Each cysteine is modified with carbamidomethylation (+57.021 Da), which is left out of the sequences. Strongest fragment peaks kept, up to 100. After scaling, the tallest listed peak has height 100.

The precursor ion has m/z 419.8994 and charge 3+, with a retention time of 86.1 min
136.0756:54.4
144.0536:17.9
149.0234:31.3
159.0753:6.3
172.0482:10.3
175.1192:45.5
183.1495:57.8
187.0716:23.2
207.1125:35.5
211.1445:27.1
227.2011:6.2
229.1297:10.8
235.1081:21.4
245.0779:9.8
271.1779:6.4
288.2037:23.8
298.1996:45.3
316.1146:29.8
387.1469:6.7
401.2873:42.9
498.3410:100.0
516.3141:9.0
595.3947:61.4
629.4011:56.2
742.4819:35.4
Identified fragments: 175.1192 y1, 288.2037 y2, 401.2873 y3, 498.3410 y4, 595.3947 y5, 298.1996 y5++, 235.1081 b2, 271.1779 y2-NH3, 207.1125 a2, 159.0753 internal AD-CO, 183.1495 internal LP-CO, 187.0716 internal AD, 211.1445 internal LP, 245.0779 internal DE, 316.1146 internal ADE, 136.0756 Imm-Y
Leading candidate: AYADELPPLLR
Confidence: almost certain, 99%
PTMs: none
Monoisotopic mass: 1256.6765 Da
Cleavages seen: 6 of 10
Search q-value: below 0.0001
Protein match: Formyl transferase N-terminal domain-containing protein (Pden_0090, A1AY63)
Position in protein: 194-204
Taxon: Paracoccus denitrificans
Order not shown by the fragments: A1-Y2, A3-L6

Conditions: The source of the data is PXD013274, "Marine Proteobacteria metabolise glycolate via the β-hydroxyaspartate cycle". The sample analysed here came from Paracoccus denitrificans PD1222. The sample: strain: PD1222; material: cells; time: mid-exponential phase; extract: SDS lysate, tryptic peptides (SP3). Protein cleavage by trypsin. These spectra were measured on Q Exactive.